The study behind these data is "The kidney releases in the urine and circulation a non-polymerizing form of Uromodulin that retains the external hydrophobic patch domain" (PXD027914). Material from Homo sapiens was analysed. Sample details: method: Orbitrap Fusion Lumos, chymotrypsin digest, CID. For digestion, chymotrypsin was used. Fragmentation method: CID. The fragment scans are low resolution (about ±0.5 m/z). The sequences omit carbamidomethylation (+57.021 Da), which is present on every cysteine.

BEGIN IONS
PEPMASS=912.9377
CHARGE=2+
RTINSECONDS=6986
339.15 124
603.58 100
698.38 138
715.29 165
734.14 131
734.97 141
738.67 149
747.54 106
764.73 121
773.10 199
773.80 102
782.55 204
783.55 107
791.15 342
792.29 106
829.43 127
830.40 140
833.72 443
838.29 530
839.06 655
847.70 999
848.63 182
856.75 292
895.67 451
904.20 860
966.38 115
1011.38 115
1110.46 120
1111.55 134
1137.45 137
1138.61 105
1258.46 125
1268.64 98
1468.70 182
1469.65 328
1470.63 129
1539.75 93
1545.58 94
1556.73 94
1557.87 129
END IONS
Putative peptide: QIDPNFGSKEDFDSLL
Estimated probability: 0.99
Mods: none; Molecular formula: C81H121N19O29; Theoretical neutral mass: 1823.8578 Da; Mass error: +1.7 ppm; Explained intensity: 43%; Bonds covered: 7 of 15; Protein: Amino acid transporter heavy chain SLC3A2 (SLC3A2, P08195); Taxon: Homo sapiens; Precursor neutral mass: 1823.861 Da; Residues whose order the peaks leave open: Q1-D3, P4-F6, G7-S8, E10-D13
Peak labels: 847.70 = b15^2, 904.20 = prec-18^2, 838.29 = y7, 791.15 = b14^2, 1468.70 = y13, 715.29 = b6, 734.97 = y13^2, 698.38 = b6-17, 339.15 = b3-18, 1110.46 = y10, 966.38 = y8, 747.54 = b13^2